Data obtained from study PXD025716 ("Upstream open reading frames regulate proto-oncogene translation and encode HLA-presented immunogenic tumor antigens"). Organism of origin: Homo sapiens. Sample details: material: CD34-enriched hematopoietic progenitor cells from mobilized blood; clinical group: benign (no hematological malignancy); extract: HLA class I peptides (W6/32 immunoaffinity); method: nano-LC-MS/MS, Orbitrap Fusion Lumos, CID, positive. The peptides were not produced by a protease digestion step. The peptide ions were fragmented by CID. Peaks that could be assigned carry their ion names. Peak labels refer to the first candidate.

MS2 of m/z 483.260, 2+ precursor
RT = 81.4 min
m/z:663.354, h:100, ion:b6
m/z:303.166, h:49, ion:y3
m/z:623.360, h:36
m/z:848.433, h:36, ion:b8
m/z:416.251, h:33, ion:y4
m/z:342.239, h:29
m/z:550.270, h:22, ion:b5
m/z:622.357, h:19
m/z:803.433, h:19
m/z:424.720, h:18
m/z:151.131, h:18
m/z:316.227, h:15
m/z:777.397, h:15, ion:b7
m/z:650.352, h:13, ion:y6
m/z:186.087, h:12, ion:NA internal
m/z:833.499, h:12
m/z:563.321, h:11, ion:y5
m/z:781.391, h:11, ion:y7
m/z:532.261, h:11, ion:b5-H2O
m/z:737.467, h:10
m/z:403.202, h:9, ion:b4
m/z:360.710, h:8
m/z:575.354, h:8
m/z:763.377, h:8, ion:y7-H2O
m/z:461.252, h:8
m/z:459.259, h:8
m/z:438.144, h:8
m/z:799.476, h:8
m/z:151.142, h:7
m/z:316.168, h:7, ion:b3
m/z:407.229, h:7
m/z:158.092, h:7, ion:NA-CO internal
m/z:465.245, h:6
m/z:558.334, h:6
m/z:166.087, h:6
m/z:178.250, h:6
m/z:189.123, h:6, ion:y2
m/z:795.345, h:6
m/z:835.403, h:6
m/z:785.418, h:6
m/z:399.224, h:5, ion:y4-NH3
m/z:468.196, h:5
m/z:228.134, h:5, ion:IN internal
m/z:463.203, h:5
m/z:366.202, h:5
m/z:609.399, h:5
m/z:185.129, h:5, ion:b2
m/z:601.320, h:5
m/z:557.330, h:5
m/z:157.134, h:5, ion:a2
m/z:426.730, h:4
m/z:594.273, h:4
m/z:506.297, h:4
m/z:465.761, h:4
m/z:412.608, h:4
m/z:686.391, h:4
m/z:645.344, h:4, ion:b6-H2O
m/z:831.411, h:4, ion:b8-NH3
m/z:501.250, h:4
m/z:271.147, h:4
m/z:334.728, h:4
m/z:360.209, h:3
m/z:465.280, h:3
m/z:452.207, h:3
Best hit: AIMSFINAV
Estimated confidence: 99%
Mods: none; Molecular formula: C44H72N10O12S; Calculated monoisotopic mass: 964.5052 Da; Observed mass: 964.505 Da; Order not shown by the fragments: A1-I2